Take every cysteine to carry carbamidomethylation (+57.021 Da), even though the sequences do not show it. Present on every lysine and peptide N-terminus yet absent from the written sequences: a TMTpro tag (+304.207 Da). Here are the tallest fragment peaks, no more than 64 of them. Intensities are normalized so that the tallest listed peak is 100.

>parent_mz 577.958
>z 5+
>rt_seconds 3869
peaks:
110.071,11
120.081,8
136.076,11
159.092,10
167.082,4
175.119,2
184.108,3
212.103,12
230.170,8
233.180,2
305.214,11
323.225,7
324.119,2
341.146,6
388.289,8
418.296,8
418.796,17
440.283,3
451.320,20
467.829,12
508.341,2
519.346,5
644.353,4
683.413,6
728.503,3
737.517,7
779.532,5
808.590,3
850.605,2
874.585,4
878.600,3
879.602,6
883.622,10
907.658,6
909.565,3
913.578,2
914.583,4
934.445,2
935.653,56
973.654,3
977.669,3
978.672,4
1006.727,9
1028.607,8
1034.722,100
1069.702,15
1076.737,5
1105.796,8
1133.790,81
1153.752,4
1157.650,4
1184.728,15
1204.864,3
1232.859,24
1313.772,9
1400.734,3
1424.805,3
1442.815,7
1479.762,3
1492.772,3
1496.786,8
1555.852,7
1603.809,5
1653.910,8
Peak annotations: 159.09 [W immonium]; 184.11 [internal-PN-28]; 212.10 [internal-PN]; 305.21 [intact tag]; 341.15 [internal-PNE]; 418.80 [b2^2]; 451.32 [y1]; 737.52 [b1]; 808.59 [a2]; 883.62 [y2]; 907.66 [a3]; 935.65 [b3]; 1006.73 [a4]; 1034.72 [b4]; 1069.70 [y3]; 1105.80 [a5]; 1133.79 [b5]; 1184.73 [y4]; 1204.86 [a6]; 1232.86 [b6]; 1313.77 [y5]; 1424.81 [y6-18]; 1442.82 [y6]; 1653.91 [y8]
Top hit: KVVVVVPNEEDWKK
Estimated confidence: 99%
Calculated mass: 2884.7532 Da
Share of listed intensity explained: 69%
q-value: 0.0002
Source protein: Heterogeneous nuclear ribonucleoprotein U-like protein 2 (Hnrnpul2, A6HZV0)
Position in protein: 569-582
Species: Rattus norvegicus
Observed mass: 2884.754 Da
Residues the ladder does not order: P7-N8

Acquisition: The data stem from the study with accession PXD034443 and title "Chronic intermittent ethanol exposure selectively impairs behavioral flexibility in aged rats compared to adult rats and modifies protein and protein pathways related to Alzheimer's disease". Material from Rattus norvegicus was analysed. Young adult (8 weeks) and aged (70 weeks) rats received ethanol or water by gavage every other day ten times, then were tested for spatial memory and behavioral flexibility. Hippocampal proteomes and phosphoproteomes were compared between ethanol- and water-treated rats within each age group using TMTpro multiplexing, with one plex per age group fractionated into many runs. The sample: material: hippocampus; time: young adult (8 weeks old at start); tmt mix: ethanol gavage and water gavage rats; fraction: 14. The peptides come from proteins digested with trypsin. Measurements were performed with Q Exactive HF as the instrument.